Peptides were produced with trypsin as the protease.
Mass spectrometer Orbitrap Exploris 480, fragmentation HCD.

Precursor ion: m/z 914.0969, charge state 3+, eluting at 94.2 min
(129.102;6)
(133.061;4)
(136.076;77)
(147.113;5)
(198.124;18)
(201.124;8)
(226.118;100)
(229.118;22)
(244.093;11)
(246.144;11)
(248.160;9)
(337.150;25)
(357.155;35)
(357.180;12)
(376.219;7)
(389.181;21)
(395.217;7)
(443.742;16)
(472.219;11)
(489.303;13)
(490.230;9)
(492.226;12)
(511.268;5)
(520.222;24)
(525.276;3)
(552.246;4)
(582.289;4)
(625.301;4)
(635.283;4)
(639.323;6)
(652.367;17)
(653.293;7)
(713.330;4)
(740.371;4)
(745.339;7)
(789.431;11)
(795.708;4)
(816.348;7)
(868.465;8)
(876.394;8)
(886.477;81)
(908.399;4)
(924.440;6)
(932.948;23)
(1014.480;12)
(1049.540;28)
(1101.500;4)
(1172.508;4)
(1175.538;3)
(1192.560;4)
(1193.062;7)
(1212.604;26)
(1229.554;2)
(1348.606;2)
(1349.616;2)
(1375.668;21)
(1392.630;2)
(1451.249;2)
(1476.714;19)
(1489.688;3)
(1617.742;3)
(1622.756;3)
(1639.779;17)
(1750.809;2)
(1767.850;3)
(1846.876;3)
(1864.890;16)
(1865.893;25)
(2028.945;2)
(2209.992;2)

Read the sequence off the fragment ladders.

The neutral mass calculated from the precursor m/z 914.0969 and charge 3+ is 2739.269 Da.

y-ion ladder, read starting at the C-terminus, from H2O plus a proton (19.018):
y1 147.113: +128.095 = K
y2 248.160: +101.047 = T
y3 376.219: +128.059 = Q
y4 489.303: +113.084 = L/I
y5 652.367: +163.064 = Y
y6 789.431: +137.064 = H
y7 886.477: +97.046 = P
y8 1049.540: +163.063 = Y
y9 1212.604: +163.064 = Y
y10 1375.668: +163.064 = Y
y11 1476.714: +101.046 = T
y12 1639.779: +163.065 = Y
y13 1767.850: +128.071 = Q
y14 1864.890: +97.040 = P
End of the y ladder to MH+: 875.39 = an unresolved gap

Stepping through the b ions from the N-terminus, beginning from a proton (1.007):
b2 229.118: +228.111 = a gap (could be D + L/I, or E + V, or M + P, in either order)
b3 357.180: +128.062 = Q
b5 582.289: +225.109 = a gap (could be P + Q, in either order)
b6 713.330: +131.041 = M
b7 876.394: +163.064 = Y
b9 1101.500: +225.106 = a gap (could be P + Q, in either order)

These steps get as far as [gap 228.111]Q[gap 225.109]MYPQYTYYYPHYLQTK, leaving the gaps open. L stands for leucine or isoleucine, which have the same mass.

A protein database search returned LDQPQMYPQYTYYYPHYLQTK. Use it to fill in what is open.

228.111 = LD (calculated 228.111)
225.109 = PQ (calculated 225.111)
Peptide mass: 2739.268 Da (calculated).

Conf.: 0.99
Identified fragments: y1+ at 147.113; y2+ at 248.160; y3+ at 376.219; y4+ at 489.303; y5+ at 652.367; y6+ at 789.431; y6++ at 395.217; y7+ at 886.477; y7++ at 443.742; y8+ at 1049.540; y8++ at 525.276; y9+ at 1212.604; y10+ at 1375.668; y11+ at 1476.714; y12+ at 1639.779; y13+ at 1767.850; y14+ at 1864.890; y14++ at 932.948; y15++ at 1014.480; y18++ at 1192.560; b2+ at 229.118; b3+ at 357.180; b5+ at 582.289; b6+ at 713.330; b7+ at 876.394; b9+ at 1101.500; y1-H2O+ at 129.102; y7-H2O+ at 868.465; y12-NH3+ at 1622.756; y13-NH3+ at 1750.809; y14-H2O+ at 1846.876; y14-NH3++ at 924.440; a2+ at 201.124; internal QP-CO at 198.124; internal QP at 226.118; internal DQ at 244.093; internal YPQ at 389.181; internal PQYT at 490.230; internal PHYL at 511.268; internal PQMY at 520.222; internal YPQY at 552.246; internal PHYLQ at 639.323; internal PQYTY at 653.293; internal PHYLQT at 740.371; internal PQMYPQ at 745.339; imm(Y) at 136.076; y18++ 13C at 1193.062; y14+ 13C at 1865.893